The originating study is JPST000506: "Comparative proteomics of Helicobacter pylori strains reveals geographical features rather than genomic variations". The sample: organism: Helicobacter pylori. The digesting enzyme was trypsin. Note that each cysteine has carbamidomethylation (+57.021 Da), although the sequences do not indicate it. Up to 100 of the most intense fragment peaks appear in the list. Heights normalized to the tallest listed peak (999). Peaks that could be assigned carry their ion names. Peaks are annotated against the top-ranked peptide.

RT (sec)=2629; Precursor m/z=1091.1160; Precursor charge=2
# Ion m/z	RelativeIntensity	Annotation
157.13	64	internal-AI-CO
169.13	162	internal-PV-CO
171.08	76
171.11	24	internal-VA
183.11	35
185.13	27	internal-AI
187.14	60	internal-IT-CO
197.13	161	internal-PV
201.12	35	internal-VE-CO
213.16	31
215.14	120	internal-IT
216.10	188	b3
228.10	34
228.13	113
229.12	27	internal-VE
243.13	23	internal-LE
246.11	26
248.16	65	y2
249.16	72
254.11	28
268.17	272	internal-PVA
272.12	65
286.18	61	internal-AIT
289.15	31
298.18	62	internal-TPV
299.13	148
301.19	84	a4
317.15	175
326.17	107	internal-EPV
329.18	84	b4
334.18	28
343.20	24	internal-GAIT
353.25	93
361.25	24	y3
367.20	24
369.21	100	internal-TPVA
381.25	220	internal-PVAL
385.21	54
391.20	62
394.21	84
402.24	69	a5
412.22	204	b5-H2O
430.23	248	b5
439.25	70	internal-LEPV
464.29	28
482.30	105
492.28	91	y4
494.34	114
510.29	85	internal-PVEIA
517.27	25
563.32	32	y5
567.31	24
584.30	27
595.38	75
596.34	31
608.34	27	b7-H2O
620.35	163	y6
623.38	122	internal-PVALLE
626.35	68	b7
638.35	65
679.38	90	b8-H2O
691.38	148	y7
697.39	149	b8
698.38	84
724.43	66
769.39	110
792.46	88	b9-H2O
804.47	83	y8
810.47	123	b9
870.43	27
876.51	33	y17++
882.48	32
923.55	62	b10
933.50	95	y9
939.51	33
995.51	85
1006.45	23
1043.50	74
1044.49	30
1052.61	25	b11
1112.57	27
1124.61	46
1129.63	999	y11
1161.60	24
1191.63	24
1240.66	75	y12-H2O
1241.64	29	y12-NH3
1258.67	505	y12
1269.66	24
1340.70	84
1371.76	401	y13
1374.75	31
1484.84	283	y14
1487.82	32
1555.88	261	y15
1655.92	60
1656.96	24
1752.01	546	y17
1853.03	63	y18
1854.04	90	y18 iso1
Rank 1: SGAITPVALLEPVEIAGAMITK, 99%
Modifications: none | Theoretical neutral mass: 2180.2126 Da | Share of listed intensity explained: 74% | Cleavages seen: 16 of 21 | Protein match: DNA ligase (ligA, A0AB37UZX3) | Location: 326-347 | Taxon: Helicobacter pylori | Neutral mass: 2180.217 Da | Order taken from the database: S1-A3, P6-V7, P12-V13, T21-K22